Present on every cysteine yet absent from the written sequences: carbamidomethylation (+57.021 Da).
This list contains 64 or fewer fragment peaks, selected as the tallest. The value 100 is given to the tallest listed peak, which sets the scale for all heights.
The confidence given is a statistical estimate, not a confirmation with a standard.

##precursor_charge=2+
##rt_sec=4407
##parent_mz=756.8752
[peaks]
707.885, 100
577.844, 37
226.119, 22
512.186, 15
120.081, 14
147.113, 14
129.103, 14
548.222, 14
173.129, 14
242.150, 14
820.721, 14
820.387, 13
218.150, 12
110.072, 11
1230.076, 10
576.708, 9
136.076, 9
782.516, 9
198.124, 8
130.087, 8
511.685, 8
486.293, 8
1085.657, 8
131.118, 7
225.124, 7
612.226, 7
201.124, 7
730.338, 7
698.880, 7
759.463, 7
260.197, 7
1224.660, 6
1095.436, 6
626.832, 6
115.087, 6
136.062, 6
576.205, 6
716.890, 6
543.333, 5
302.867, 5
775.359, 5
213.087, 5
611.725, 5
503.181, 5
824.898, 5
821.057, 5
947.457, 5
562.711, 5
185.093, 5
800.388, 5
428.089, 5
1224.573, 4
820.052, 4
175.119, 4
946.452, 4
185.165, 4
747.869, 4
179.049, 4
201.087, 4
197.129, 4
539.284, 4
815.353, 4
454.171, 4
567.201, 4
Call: MES(+79.97)PTKLDVTLAK
Confidence: 60%
Neutral mass: 1511.736 Da
Ion assignments: 147.113 y1 +K, 218.150 y2 +A, 759.463 y7, 1085.657 y10 +PTK, 543.333 y10^2, 626.832 y11^2 +S(+79.97), 428.089 b3 +MES(+79.97), 129.103 y1-H2O, 130.087 y1-NH3, 201.124 y2-NH3, 486.293 y9-NH3^2, 577.844 y11-H3PO4^2, 707.885 precursor-H3PO4^2, 747.869 precursor-H2O^2

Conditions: Sampled organism(s): Homo sapiens. The sample: material: brain tissue, entorhinal cortex; clinical group: Alzheimer's disease (Braak stage III-IV); extract: Fe(III)-IMAC phosphopeptide enrichment. Digestion of the proteins employed trypsin. Which instrument and fragmentation? Q Exactive HF and HCD.